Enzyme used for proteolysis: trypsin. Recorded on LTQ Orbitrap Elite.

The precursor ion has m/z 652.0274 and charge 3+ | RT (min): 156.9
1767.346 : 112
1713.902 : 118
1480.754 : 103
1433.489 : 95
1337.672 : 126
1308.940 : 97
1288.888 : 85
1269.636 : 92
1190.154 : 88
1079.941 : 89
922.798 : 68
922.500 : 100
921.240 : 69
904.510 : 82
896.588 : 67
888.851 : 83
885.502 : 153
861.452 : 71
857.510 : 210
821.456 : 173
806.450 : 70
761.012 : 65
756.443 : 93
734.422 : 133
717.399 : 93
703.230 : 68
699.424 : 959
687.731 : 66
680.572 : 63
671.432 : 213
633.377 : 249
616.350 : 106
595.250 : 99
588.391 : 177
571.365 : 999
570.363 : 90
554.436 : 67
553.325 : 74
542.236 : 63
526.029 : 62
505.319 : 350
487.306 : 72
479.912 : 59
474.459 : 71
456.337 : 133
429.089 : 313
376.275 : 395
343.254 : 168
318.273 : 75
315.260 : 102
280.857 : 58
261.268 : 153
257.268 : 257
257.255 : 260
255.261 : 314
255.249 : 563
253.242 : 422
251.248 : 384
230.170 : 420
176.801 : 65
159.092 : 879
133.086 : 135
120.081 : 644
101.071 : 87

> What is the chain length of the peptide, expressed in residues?
It contains 12 residues.

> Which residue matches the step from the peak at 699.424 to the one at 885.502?
Gap 186.078: tryptophan (W), residue mass 186.079.

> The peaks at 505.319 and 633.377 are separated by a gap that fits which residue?
The residue mass of glutamine (Q) is 128.059, which matches the gap of 128.058.

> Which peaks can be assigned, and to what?
y1 376.275 | y2 505.319 | y3 633.377 | y4 734.422 | y5 821.456 | y6 922.500 | b1 343.254 | b2 456.337 | b3 571.365 | b4 699.424 | b5 885.502 | y2-H2O 487.306 | y3-NH3 616.350 | y4-NH3 717.399 | a1 315.260 | a4 671.432 | a5 857.510 | immonium Q 101.071 | immonium F 120.081 | immonium W 159.092 | cleaved tag 230.170

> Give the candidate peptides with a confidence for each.
(tmt)-LLDQWFTSTQEK(tmt)
Assignment confidence: very strong

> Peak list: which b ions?
b1, b2, b3, b4 and b5.

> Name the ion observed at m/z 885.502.
That peak, m/z 885.502, is b5: the first 5 residues (LLDQW), charge 1+.

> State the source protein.
Jagunal homolog 1b (A0A3Q2EHP9), residues 169 to 180.